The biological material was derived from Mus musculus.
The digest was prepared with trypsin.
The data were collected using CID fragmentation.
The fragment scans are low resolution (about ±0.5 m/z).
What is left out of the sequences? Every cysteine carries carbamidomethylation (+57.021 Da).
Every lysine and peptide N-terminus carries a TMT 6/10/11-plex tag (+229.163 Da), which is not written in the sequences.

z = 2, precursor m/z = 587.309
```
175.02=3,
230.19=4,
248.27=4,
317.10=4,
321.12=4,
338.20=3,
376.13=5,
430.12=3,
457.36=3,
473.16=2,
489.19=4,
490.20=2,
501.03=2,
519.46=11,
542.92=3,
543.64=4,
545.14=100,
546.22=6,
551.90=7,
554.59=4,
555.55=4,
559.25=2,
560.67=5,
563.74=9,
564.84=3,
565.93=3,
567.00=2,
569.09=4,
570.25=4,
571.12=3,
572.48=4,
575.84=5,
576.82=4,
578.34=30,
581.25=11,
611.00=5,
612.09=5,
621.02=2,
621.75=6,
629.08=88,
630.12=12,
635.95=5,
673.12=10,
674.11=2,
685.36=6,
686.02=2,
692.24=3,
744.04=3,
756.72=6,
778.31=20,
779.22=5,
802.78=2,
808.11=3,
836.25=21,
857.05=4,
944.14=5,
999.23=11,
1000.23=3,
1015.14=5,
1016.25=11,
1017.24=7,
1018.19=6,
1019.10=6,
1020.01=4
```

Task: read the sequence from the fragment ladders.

For precursor m/z 587.309 and charge 2+: neutral mass 1172.603 Da.

Beginning at water plus a proton (19.018), read the y ions from the C-terminus:
y1 175.02: +156.00 = R
y3 501.03: +326.01 = possibly Y + Y
y4 629.08: +128.05 = Q
Whole peptide (MH+) minus the last y ion: 544.53 = a gap consistent with E + W, after taking off the terminal +229.16

b ions: N-terminus first, starting mass one proton (1.007):
b1 317.10: +316.09 = S with the terminal +229.16
b2 430.12: +113.02 = L/I
b3 545.14: +115.02 = D
b4 673.12: +127.98 = Q
b5 836.25: +163.13 = Y
b6 999.23: +162.98 = Y
How far from the last b ion to MH+ minus water? 156.37 = R

So the match is SIDQYYR, and its mass works out to 1172.603 Da. These steps cannot tell L from I.

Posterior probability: 0.99
Annotation:
175.02 y1
501.03 y3
629.08 y4
317.10 b1
430.12 b2
545.14 b3
673.12 b4
836.25 b5
999.23 b6
612.09 y4-NH3
578.34 precursor-H2O^2+
546.22 b3 13C
630.12 y4 13C
674.11 b4 13C
1000.23 b6 13C